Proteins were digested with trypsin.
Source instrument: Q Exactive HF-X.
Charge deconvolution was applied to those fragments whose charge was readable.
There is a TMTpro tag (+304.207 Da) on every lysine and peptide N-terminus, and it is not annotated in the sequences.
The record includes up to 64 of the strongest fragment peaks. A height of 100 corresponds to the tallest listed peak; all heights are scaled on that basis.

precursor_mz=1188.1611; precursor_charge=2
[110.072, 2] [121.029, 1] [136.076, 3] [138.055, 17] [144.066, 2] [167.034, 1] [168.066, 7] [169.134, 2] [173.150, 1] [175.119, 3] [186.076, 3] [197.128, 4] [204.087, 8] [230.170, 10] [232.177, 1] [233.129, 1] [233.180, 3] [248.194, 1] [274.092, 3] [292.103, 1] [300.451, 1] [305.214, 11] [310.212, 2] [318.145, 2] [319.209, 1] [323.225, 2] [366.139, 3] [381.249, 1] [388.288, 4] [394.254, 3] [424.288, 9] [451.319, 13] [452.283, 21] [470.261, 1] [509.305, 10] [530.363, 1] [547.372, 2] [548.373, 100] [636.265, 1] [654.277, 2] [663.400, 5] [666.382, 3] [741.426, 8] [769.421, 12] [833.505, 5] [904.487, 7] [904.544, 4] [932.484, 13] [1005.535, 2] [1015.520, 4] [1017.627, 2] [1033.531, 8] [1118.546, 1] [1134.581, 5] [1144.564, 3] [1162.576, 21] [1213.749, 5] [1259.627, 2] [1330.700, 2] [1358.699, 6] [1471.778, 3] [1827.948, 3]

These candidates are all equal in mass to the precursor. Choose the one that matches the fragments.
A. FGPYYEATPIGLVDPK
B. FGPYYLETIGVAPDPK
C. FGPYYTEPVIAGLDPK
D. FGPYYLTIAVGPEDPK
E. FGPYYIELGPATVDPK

Choice C, FGPYYTEPVIAGLDPK. For the b and y ions, the match counts are 8 for A, 8 for B, 17 for C, 8 for D and 8 for E.

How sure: very high, 99%
Annotated peaks: 136.076 imm. Y, 169.134 internal PV-CO, 197.128 internal PV, 305.214 cleaved tag, 310.212 internal PVI, 318.145 internal GPY, 381.249 internal PVIA, 424.288 a1, 451.319 y1, 452.283 b1, 509.305 b2, 530.363 y2-H2O, 548.373 y2, 654.277 internal PYYTE, 663.400 y3, 741.426 a4, 769.421 b4, 833.505 y5, 904.487 a5, 904.544 y6, 932.484 b5, 1005.535 a6, 1015.520 b6-H2O, 1017.627 y7, 1033.531 b6, 1134.581 a7, 1144.564 b7-H2O, 1162.576 b7, 1213.749 y9, 1259.627 b8, 1330.700 a9, 1358.699 b9, 1471.778 b10, 1827.948 b14